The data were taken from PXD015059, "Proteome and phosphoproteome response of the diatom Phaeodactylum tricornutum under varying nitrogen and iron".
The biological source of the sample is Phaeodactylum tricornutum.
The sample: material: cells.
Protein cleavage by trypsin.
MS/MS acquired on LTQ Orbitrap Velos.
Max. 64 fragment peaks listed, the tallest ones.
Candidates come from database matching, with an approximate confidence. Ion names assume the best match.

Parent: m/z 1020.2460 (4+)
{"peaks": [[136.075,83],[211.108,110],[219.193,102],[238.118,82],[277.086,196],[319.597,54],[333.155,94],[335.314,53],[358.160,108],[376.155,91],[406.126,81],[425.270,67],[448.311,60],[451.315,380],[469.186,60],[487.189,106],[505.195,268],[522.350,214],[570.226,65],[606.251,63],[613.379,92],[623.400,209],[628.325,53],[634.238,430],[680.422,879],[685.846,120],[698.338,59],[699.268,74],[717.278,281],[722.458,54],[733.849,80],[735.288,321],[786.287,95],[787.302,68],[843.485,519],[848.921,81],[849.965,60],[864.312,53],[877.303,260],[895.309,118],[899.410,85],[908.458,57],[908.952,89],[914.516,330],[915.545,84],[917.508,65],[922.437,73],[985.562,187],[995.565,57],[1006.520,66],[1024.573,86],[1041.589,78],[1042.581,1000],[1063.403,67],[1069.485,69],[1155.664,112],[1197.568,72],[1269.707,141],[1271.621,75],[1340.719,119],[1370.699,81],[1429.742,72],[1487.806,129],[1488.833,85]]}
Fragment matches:
136.075	Y immonium
211.108	b2-18
277.086	internal-EM(ox)
333.155	internal-FAN
358.160	b3
376.155	internal-VEM(ox)
406.126	internal-EM(ox)E
451.315	y1
487.189	b4-18
505.195	b4
522.350	y2
623.400	y3
634.238	b5
680.422	y4
717.278	b6-18
735.288	b6
843.485	y5
877.303	b7-18
895.309	b7
914.516	y6
985.562	y7
1024.573	y8-18
1042.581	y8
1063.403	b9
1155.664	y9
1269.707	y10
1487.806	y12
Shortlist: {"(ac)-SVEM(ox)ETC(cam)PASAPFFGFM(ox)GVTSALVFANIGAAYGTAK(itraq8)": 0.90}
Molecular formula: C176[13C]7H277N42[15N]O56S3
Precursor mass error: +0.8 ppm
Source protein: V-type proton ATPase proteolipid subunit (PTTT1_LOCUS17940, A0A8J9SU57)
Species: Phaeodactylum tricornutum